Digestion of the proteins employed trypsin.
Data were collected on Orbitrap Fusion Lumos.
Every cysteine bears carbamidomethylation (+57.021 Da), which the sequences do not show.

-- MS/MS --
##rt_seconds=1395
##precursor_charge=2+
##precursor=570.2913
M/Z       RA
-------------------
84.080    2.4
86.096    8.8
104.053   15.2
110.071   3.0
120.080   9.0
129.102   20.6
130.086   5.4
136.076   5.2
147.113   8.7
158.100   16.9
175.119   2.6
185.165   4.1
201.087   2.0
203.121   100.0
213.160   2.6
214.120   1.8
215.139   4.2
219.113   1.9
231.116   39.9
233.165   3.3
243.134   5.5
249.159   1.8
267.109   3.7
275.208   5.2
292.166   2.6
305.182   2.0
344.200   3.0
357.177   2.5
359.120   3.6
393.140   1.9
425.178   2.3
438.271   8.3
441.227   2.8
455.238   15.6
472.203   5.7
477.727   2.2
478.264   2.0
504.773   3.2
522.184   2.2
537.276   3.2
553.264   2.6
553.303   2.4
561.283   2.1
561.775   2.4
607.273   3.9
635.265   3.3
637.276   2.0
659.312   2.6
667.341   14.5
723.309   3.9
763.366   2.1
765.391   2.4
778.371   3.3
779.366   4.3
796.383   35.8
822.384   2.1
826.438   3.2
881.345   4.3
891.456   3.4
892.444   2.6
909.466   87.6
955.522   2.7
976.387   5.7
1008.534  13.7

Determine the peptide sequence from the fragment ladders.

Given a precursor m/z of 570.2913 and a charge of 2+, the neutral mass equals 1138.568 Da.

The y series is read from the C-terminus and starts from water plus a proton (19.018):
y1 147.113: +128.095 = K
y2 275.208: +128.095 = K
y3 438.271: +163.063 = Y
y4 553.303: +115.032 = D
y5 667.341: +114.038 = N
y6 796.383: +129.042 = E
y7 909.466: +113.083 = L/I
y8 1008.534: +99.068 = V
What remains between the final y ion and the whole peptide (MH+)? 131.04 = M

Start at 1.007 (a proton) and follow the b series from the N-terminus:
b2 231.116: +230.109 = a mass that would fit E + T, or M + V
b3 344.200: +113.084 = L/I

Matched peptide: MVIENDYKK. Calculated mass: 1138.569 Da. Telling L from I takes more than these masses.

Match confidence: confident, 99%
Peak identities:
mz,ion
147.113,y1
275.208,y2
438.271,y3
553.303,y4
667.341,y5
796.383,y6
909.466,y7
455.238,y7++
1008.534,y8
504.773,y8++
231.116,b2
344.200,b3
129.102,y1-H2O
130.086,y1-NH3
778.371,y6-H2O
891.456,y7-H2O
892.444,y7-NH3
203.121,a2
561.283,prec-H2O++
561.775,prec-NH3++
185.165,internal VI-CO
213.160,internal VI
215.139,internal IE-CO
243.134,internal IE
292.166,internal YK
357.177,internal IEN
359.120,internal END
393.140,internal NDY
472.203,internal IEND
522.184,internal ENDY
84.080,imm. K-NH3
86.096,imm. L/I
104.053,imm. M
136.076,imm. Y